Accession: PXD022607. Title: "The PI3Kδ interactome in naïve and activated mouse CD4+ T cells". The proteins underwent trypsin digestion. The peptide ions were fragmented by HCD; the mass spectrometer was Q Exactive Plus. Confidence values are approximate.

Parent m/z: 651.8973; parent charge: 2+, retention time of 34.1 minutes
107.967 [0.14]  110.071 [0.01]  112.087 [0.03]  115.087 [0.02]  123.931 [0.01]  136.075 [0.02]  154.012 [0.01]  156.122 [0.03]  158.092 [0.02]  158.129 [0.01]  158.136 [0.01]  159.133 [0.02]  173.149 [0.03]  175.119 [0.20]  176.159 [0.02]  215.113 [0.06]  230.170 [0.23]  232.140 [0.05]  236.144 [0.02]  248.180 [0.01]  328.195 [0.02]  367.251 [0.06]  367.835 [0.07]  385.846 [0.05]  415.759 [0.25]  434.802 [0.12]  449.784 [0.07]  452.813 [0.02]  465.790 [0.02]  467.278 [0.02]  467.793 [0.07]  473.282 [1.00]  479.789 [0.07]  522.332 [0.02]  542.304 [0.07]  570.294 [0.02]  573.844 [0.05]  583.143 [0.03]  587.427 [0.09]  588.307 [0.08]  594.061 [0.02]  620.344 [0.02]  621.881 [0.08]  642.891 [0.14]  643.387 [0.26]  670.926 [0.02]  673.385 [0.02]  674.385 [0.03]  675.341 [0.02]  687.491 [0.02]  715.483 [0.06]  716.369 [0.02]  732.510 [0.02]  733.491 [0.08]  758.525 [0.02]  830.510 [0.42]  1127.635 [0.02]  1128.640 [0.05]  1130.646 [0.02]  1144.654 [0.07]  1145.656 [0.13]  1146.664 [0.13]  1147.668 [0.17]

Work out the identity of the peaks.
112.087 [immonium R-NH3], 158.092 [y1-NH3+], 175.119 [y1+], 215.113 [y2-NH3+], 230.170 [tag ion], 232.140 [y2+], 328.195 [y3-NH3+], 473.282 [y5+], 479.789 [b5++], 587.427 [b1+], 588.307 [y6+], 642.891 [prec-H2O++], 643.387 [prec-NH3++], 687.491 [a2+], 715.483 [b2+], 716.369 [y7+], 830.510 [b3+]

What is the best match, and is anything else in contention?
[+229.1629]-K[+229.1629]QN[+0.9840]GAIGR
Certainty: 99%